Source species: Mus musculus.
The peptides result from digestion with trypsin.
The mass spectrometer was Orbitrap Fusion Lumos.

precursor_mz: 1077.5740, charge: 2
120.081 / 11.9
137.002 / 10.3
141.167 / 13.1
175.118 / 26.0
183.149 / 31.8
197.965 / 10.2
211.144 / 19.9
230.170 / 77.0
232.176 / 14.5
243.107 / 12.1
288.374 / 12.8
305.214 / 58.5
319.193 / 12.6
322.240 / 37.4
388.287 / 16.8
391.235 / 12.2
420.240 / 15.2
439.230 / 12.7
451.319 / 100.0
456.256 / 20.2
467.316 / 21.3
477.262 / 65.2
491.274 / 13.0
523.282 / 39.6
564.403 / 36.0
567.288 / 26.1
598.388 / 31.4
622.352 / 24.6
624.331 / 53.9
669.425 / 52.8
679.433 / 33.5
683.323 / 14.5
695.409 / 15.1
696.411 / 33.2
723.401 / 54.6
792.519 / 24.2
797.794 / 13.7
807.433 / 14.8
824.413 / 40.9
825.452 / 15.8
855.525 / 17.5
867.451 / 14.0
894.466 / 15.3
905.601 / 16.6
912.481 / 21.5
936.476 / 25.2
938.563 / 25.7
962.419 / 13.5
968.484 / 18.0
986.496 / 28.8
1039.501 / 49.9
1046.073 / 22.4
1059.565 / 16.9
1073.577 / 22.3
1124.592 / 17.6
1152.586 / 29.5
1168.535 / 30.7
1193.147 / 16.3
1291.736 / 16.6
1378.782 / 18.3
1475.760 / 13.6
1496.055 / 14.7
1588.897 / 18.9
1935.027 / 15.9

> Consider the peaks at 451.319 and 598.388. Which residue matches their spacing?
It works out to 147.069, which fits phenylalanine (F) (residue mass 147.068).

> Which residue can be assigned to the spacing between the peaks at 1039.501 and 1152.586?
The observed gap, 113.085, agrees with the residue mass of leucine or isoleucine (L/I), 113.084.

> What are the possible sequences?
{"[TMTpro]-W[Dioxidation]VSDSQIM[Oxidation]SVAFK[TMTpro]": "highly likely"}

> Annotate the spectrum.
y1 451.319 | intact tag 305.214 | y3 669.425 | b6 1039.501 | b4 824.413 | b1 523.282 | y2 598.388 | b7 1152.586 | y6-CH4SO 938.563 | b2 622.352 | a7 1124.592 | y5 855.525 | y12-H2O^2 807.433 | immonium F 120.081

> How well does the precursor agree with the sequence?
Compared with the calculated m/z (1077.5735), the error amounts to +0.5 ppm.